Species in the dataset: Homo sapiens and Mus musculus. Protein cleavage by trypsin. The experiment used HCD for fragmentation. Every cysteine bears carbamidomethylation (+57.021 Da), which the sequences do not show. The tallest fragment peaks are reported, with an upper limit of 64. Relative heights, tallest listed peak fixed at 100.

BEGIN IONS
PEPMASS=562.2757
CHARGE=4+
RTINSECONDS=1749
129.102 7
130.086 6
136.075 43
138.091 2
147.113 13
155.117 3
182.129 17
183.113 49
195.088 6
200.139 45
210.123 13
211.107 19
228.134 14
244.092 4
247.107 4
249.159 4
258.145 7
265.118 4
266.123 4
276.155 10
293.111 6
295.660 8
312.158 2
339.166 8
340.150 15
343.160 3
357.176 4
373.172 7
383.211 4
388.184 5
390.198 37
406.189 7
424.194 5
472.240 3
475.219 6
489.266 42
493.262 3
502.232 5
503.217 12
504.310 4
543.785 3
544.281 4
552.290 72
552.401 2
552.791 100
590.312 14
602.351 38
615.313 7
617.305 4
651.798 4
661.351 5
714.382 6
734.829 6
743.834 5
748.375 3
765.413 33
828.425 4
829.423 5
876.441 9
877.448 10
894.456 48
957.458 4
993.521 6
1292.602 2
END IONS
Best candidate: GHASAPYFGREEPSVAPTSTGK (90%)
Modifications: none | Chemical formula: C98H148N28O33 | Calculated monoisotopic mass: 2245.0764 Da | Mass error: -1.2 ppm | Matched intensity: 15% | Protein's organism: Mus musculus | Precursor neutral mass: 2245.074 Da | Order not shown by the fragments: G1-H2, S4-A5, P6-E12, P13-S14, T18-G21
Matched peaks: y1-18 129.10, y1-17 130.09, imm. Y 136.08, y1 147.11, b2 195.09, b3 266.12, y6^2 295.66, b5 424.19, y5 493.26, y6 590.31, b12^2 651.80, y7 661.35, b14-18^2 734.83, b14^2 743.83